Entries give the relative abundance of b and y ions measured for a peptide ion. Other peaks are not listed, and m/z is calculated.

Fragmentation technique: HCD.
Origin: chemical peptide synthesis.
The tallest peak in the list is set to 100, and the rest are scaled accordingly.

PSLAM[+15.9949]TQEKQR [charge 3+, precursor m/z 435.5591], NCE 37
[175.119,94] y1,[185.092,40] b2,[298.176,16] b3,[303.178,39] y2,[344.690,4] y5++,[369.213,23] b4,
[395.214,28] y6++,[431.272,65] y3,[468.732,21] y7++,[504.251,35] y8++,[516.249,6] b5,[560.315,80] y4,
[560.793,5] y9++,[604.309,8] y10++,[688.374,61] y5,[789.421,100] y6,[936.457,15] y7,[1007.494,15] y8

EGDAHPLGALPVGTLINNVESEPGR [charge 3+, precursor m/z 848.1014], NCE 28
[175.119,5] y1,[329.193,81] y3,[458.236,17] y4,[481.241,7] b10++,[510.194,18] b5,[529.767,24] b11++,
[545.268,30] y5,[557.778,8] y10++,[579.301,14] b12++,[607.812,14] b13++,[658.336,45] b14++,[674.310,76] y6,
[693.355,5] y13++,[714.878,19] b15++,[720.331,6] b7,[771.420,7] b16++,[773.379,28] y7,[791.415,17] y15++,
[828.441,8] b17++,[847.957,15] y16++,[885.463,11] b18++,[887.422,41] y8,[934.997,16] b19++,[961.474,100] b10,
[1001.465,98] y9,[1114.549,70] y10,[1157.595,19] b12,[1214.616,10] b13,[1227.633,11] y11,[1315.664,14] b14,
[1385.702,11] y13,[1428.748,10] b15,[1541.832,6] b16

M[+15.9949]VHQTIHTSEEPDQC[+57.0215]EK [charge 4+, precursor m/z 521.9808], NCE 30
[147.113,7] y1,[276.155,3] y2,[388.666,69] y6++,[394.185,2] b10+++,[436.186,17] y3,[437.200,6] b11+++,
[482.737,7] b8++,[526.253,9] b9++,[564.245,29] y4,[590.774,43] b10++,[655.296,100] b11++,[679.272,24] y5,
[680.278,8] y11++,[726.360,6] b6,[761.336,7] b13++,[776.324,26] y6,[863.419,4] b7

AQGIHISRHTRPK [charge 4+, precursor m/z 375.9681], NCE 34
[147.113,6] y1,[200.103,10] b2,[244.166,8] y2,[319.690,4] y5++,[377.888,74] y9+++,[397.741,4] y6++,
[432.246,4] b8++,[434.590,10] y11+++,[441.257,45] y7++,[497.799,100] y8++,[501.314,5] y4,[566.328,76] y9++,
[622.870,8] y10++,[638.373,12] y5,[651.381,5] y11++

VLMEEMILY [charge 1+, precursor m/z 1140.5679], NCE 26
[213.160,3] b2,[295.165,2] y2,[344.200,5] b3,[408.249,1] y3,[473.243,14] b4,[539.290,2] y4,
[602.285,41] b5,[668.332,1] y5,[733.326,100] b6,[797.375,1] y6,[846.410,83] b7,[928.415,1] y7,
[959.494,21] b8

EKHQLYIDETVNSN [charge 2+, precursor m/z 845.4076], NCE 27
[133.061,16] y1,[220.093,58] y2,[258.145,12] b2,[334.136,100] y3,[395.204,12] b3,[433.204,21] y4,
[514.264,12] b8++,[523.262,25] b4,[534.252,17] y5,[578.785,16] b9++,[629.309,58] b10++,[636.346,56] b5,
[663.294,11] y6,[678.843,48] b11++,[735.865,84] b12++,[778.321,14] y7,[779.381,70] b13++,[799.410,52] b6,
[891.405,9] y8,[912.494,62] b7,[1027.521,36] b8,[1054.469,11] y9,[1156.563,33] b9,[1257.611,40] b10,
[1295.611,3] y11,[1356.679,60] b11,[1432.670,8] y12,[1470.722,13] b12